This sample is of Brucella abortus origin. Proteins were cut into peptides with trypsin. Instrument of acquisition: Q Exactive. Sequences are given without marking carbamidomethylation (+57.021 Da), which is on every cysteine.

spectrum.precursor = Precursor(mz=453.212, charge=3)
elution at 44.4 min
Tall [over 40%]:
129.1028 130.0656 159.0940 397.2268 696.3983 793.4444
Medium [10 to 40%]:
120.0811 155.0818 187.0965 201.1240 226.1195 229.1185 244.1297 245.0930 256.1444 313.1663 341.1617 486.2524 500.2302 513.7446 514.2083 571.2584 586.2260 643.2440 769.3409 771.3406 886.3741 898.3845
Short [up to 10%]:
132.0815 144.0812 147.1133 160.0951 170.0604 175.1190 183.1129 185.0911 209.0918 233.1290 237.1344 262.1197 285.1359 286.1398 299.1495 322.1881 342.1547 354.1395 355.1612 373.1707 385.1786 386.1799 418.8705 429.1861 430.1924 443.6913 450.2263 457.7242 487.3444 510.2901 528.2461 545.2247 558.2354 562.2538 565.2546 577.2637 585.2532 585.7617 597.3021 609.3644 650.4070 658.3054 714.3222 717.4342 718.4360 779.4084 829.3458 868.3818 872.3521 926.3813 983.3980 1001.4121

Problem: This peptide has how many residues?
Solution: 12 amino acid residues.

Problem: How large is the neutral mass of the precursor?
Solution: The calculation (m/z − 1.00728) × 3 returns 1356.614 Da.

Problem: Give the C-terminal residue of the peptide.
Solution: G = glycine.

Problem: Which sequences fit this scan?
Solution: IDKEGDFHGPWG (99%)

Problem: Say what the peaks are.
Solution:
- imm(F), 120.0811
- imm(W), 159.0940
- imm(W) isotope, 160.0951
- a2, 201.1240
- b2, 229.1185
- y2, 262.1197
- y3-H2O, 341.1617
- FHG internal, 342.1547
- DKE-H2O internal, 355.1612
- DKE internal, 373.1707
- DKEG internal, 430.1924
- b4, 486.2524
- b9^2+, 500.2302
- y10^2+, 565.2546
- b6, 658.3054
- y9-H2O, 983.3980
- y9, 1001.4121